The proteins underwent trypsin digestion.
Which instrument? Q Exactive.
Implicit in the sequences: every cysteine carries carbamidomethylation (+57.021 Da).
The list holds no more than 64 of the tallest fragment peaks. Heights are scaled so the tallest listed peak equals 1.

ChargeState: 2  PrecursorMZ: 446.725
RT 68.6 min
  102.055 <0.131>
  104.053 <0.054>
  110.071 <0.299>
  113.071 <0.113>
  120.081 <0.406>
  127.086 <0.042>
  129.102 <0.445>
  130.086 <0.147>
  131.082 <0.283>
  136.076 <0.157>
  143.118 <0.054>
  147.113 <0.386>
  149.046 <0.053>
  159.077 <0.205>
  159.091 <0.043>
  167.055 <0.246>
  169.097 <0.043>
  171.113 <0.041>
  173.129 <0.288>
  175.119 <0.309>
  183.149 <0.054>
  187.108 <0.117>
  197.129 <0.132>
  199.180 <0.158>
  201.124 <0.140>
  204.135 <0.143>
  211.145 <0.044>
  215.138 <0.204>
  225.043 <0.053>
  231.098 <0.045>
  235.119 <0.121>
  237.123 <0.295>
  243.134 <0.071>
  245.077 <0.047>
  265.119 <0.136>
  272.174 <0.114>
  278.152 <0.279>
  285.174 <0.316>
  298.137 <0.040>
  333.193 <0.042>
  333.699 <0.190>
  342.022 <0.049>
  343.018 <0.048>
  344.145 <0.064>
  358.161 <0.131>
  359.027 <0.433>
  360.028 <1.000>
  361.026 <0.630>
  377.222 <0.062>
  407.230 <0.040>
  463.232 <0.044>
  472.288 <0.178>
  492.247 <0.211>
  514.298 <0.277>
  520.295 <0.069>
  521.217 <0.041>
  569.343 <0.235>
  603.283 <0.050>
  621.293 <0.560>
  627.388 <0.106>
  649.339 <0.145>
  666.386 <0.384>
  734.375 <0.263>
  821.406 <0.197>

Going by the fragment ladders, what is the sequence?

The neutral mass is 891.435 Da for the 2+ precursor at m/z 446.725.

From the C-terminus, the y series, with water plus one proton (19.018) as its origin:
y1 147.113: +128.095 = K
y2 278.152: +131.039 = M
y3 377.222: +99.070 = V
y4 492.247: +115.025 = D
y5 621.293: +129.046 = E
y6 734.375: +113.082 = L/I
y7 821.406: +87.031 = S
The gap from the last y ion to the whole peptide (MH+) is 71.04, which corresponds to A

The match is the peptide ASIEDVMK. Its calculated mass is 891.437 Da. Caveat: nothing in these steps tells L from I.

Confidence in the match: 99%
Ions assigned: 102.055 is imm. E, 104.053 is imm. M, 129.102 is y1-H2O, 130.086 is y1-NH3, 131.082 is a2, 147.113 is y1, 159.077 is b2, 278.152 is y2, 344.145 is internal-EDV, 358.161 is internal-IED, 377.222 is y3, 492.247 is y4, 603.283 is y5-H2O, 621.293 is y5, 734.375 is y6, 821.406 is y7